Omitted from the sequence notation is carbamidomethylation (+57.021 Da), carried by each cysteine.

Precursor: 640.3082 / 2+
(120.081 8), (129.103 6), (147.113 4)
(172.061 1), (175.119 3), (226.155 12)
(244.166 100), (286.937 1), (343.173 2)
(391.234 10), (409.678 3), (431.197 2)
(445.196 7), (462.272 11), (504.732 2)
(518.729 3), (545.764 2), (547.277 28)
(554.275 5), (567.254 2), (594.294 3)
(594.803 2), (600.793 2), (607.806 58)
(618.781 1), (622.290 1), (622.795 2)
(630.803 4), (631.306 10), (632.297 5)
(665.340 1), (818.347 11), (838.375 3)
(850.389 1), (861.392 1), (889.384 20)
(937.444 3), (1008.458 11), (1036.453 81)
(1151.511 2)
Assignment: ADRVSCEAFPK 99%
Calculated monoisotopic mass: 1278.6027 Da
Matched intensity: 77%
Assigned peaks: y(1)+ 147.11, y(2)+ 244.17, y(3)+ 391.23, y(4)+ 462.27, y(7)+ 838.38, y(8)+ 937.44, y(9)++ 547.28, b(3)+ 343.17, b(7)+ 818.35, b(7)++ 409.68, b(8)+ 889.38, b(8)++ 445.20, b(9)+ 1036.45, b(9)++ 518.73, b(10)++ 567.25, y(1)-H2O+ 129.10, y(2)-H2O+ 226.16, a(8)+ 861.39, a(9)+ 1008.46, precursor-H2O++ 631.31, imm. F 120.08

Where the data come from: Dissociation method: HCD. No biological sample was used; the peptides were synthesised.